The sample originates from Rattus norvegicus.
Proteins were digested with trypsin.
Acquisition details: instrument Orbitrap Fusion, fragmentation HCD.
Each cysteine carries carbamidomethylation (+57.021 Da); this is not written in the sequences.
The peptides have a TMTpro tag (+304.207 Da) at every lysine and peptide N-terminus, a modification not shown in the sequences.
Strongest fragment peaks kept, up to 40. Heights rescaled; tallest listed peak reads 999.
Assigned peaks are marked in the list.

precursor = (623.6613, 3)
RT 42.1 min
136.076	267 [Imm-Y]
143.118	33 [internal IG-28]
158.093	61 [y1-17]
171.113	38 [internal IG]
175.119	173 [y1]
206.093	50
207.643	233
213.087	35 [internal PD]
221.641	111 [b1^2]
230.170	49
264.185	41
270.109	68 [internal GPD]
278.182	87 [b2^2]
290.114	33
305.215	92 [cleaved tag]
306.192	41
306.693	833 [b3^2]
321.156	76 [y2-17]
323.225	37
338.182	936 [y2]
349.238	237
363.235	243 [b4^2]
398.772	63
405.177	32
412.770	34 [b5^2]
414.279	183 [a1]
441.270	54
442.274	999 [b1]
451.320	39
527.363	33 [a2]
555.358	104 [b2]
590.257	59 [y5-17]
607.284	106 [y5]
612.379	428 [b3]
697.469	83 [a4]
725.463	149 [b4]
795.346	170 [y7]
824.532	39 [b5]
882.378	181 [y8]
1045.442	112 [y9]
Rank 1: HIGLVYSGMGPDYR [0.99]
Modified residues: only the fixed ones
Theoretical neutral mass: 1867.9575 Da
Precursor mass error: +2.4 ppm
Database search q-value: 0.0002
Measured neutral mass: 1867.962 Da
Residues whose order the peaks leave open: G8-M9, G10-D12